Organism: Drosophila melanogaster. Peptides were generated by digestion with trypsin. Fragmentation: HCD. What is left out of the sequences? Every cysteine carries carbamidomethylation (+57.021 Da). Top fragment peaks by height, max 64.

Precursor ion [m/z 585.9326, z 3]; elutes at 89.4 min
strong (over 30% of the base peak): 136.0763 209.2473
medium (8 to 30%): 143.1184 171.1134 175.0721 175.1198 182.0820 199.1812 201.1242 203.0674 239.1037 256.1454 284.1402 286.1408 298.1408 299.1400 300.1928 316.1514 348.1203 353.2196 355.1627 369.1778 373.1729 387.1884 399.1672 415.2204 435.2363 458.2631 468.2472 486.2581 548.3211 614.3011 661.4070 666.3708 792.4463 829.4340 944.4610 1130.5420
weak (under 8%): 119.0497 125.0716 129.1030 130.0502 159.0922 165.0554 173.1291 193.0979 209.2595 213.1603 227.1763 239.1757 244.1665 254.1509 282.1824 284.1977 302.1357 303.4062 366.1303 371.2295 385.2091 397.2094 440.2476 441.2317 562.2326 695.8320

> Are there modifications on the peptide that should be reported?
No modification to report.

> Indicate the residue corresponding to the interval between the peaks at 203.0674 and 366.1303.
Gap: 163.0629 | Match: tyrosine (Y) | Residue mass: 163.0633

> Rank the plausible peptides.
- DSYYPWDYPEHKR (prob. 0.99)

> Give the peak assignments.
136.0763 -> imm(Y), 159.0922 -> imm(W), 175.0721 -> a(2), 175.1198 -> y(1), 203.0674 -> b(2), 348.1203 -> b(3)-H2O, 366.1303 -> b(3), 399.1672 -> PWD internal, 415.2204 -> y(6)^2, 562.2326 -> YPWD internal, 614.3011 -> y(9)^2, 666.3708 -> y(5), 695.8320 -> y(10)^2, 829.4340 -> y(6), 944.4610 -> y(7), 1130.5420 -> y(8)